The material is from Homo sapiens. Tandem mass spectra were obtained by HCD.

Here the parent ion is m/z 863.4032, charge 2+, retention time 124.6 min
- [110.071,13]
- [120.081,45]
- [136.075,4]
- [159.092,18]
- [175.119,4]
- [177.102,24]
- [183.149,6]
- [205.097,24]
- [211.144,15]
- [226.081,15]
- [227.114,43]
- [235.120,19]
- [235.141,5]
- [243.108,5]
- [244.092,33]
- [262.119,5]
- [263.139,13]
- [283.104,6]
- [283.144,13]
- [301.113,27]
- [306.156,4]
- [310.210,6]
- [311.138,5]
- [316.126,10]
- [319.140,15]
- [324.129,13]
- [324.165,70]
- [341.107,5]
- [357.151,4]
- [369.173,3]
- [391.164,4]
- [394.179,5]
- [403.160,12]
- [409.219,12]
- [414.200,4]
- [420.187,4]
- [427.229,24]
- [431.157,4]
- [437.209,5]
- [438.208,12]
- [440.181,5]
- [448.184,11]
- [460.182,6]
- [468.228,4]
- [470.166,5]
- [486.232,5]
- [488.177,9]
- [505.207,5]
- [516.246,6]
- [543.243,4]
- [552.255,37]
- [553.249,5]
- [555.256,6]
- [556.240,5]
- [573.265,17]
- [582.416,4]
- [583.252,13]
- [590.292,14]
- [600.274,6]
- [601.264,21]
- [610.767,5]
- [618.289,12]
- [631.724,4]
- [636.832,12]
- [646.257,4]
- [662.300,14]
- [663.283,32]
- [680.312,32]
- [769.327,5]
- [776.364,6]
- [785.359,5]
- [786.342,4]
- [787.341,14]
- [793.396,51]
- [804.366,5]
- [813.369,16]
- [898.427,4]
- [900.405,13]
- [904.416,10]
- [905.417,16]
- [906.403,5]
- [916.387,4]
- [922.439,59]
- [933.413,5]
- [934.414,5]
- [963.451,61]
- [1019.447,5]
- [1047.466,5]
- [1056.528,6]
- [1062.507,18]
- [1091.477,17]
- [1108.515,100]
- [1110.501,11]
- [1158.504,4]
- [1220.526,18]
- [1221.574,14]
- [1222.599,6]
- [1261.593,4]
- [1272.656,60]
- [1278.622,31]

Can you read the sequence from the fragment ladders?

Precursor: m/z 863.4032; charge: 2+; neutral mass: 1724.792 Da.

y ladder as read from the C-terminus, with water plus a proton (19.018) as the base:
y2 227.114: +208.096 = possibly A + H
y3 324.165: +97.051 = P
y4 438.208: +114.043 = N
y5 552.255: +114.047 = N
y6 680.312: +128.057 = Q
y7 793.396: +113.084 = L/I
y8 922.439: +129.043 = E
y9 1108.515: +186.076 = W
y11 1278.622: +170.107 = possibly A + V, or G + L/I
How far from the last y ion to MH+? 447.18 = a gap of unknown composition

b series from the N-terminal end, starting value H+ (1.007):
b2 205.097: +204.090 = possibly F + G
b3 319.140: +114.043 = N
b4 448.184: +129.044 = E
b5 505.207: +57.023 = G
b6 618.289: +113.082 = L/I
b7 804.366: +186.077 = W
b8 933.413: +129.047 = E

The steps fix [gap 204.090]NEGLWELQNNP[gap 208.096], where a mass stands for residues that they leave open. I and L are not distinguished.

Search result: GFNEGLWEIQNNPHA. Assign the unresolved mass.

204.090: GF, 204.090 by calculation
208.096: HA, 208.096 by calculation
Its calculated mass is 1724.791 Da, and the precursor gives 1724.792.

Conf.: almost certain, 99%
Peak annotations: 1108.515: y9 | 324.165: y3 | 922.439: y8 | 793.396: y7 | 120.081: immonium F | 227.114: y2 | 552.255: y5 | 244.092: internal NE | 663.283: y6-NH3 | 680.312: y6 | 1278.622: y11 | 301.113: internal NEG | 177.102: a2 | 205.097: b2 | 601.264: b6-NH3 | 235.120: internal PH | 159.092: immonium W | 905.417: y8-NH3 | 319.140: b3 | 226.081: internal NE-H2O | 590.292: a6 | 787.341: b7-NH3 | 110.071: immonium H | 438.208: y4 | 618.289: b6 | 448.184: b4 | 488.177: b5-NH3 | 283.104: internal NEG-H2O | 776.364: y7-NH3 | 600.274: b6-H2O | 262.119: internal FN | 934.414: b8 isotope | 804.366: b7 | 505.207: b5 | 933.413: b8 | 486.232: internal EGLW | 243.108: internal QN | 916.387: b8-NH3 | 1261.593: y11-NH3 | 391.164: internal FNE | 414.200: internal NEGL | 306.156: y3-H2O | 357.151: internal QNN | 420.187: a4 | 431.157: b4-NH3